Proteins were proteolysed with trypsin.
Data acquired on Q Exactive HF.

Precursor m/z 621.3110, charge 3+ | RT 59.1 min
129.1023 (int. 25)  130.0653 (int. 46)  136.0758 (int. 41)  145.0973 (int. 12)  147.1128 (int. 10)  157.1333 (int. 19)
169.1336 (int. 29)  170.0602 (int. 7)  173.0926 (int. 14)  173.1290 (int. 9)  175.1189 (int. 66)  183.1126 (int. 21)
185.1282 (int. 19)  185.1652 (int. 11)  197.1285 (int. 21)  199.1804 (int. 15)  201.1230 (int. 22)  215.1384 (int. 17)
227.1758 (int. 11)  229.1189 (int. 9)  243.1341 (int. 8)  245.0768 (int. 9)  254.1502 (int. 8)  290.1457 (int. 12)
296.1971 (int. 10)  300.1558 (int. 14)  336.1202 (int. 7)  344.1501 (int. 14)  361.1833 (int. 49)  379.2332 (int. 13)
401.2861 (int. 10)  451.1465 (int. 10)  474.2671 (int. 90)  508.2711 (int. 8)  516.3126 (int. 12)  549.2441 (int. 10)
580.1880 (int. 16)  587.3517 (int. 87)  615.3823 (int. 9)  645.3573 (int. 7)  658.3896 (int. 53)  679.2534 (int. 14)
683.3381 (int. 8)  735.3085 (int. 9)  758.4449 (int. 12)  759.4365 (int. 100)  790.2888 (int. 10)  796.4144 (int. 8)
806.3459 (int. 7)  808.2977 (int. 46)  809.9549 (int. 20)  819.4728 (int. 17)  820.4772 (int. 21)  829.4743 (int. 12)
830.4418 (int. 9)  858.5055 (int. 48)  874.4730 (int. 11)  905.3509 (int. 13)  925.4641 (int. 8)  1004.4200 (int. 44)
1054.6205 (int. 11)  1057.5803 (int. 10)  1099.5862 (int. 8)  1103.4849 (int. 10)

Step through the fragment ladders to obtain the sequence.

In neutral form, the 3+ precursor at m/z 621.3110 has a mass of 1860.911 Da.

y series, read from the C-terminus, beginning at water plus a proton (19.018):
y1 175.1189: +156.1011 = R
y2 290.1457: +115.0268 = D
y3 361.1833: +71.0376 = A
y4 474.2671: +113.0838 = L/I
y5 587.3517: +113.0846 = L/I
y6 658.3896: +71.0379 = A
y7 759.4365: +101.0469 = T
y8 858.5055: +99.0690 = V
y10 1054.6205: +196.1150 = maybe P + V; order not shown
How far from the last y ion to MH+? 807.30 = a gap that this step does not resolve

b series, read from the N-terminus, starting from a proton (1.007):
b? 336.1202: +335.1129 = a gap that this step does not resolve
b? 451.1465: +115.0263 = D
b? 580.1880: +129.0415 = E
b? 679.2534: +99.0654 = V
b? 808.2977: +129.0443 = E
b? 905.3509: +97.0532 = P
b? 1004.4200: +99.0691 = V
b? 1103.4849: +99.0649 = V

Combined: {335.1129}DEVEPVVTALLADR. These steps give only the mass of each gap. Leu and Ile weigh the same, so both are written L.

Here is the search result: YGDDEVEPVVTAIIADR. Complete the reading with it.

335.1129 = YGD (calculated 335.112)
The whole peptide comes to 1860.911 Da, against 1860.911 measured.

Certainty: secure, 99%
Interpreted peaks:
y7+	759.44
y4+	474.27
y5+	587.35
y1+	175.12
y6+	658.39
y3+	361.18
y8+	858.51
b7+	808.30
b9+	1004.42
immonium Y	136.08
int(PV-CO)	169.13
int(VT)	201.12
int(PV)	197.13
int(VT-H2O)	183.11
int(AI-CO)	157.13
int(AI)	185.13
b5+	580.19
int(II-CO)	199.18
int(TA)	173.09
int(IAD)	300.16
b6+	679.25
b8+	905.35
int(TA-CO)	145.10
y2+	290.15
y10+	1054.62
int(II)	227.18
b4+	451.15
int(PVV)	296.20
b7-H2O+	790.29
b10+	1103.48
int(VT-CO)	173.13
int(DE)	245.08
int(EV)	229.12
b3+	336.12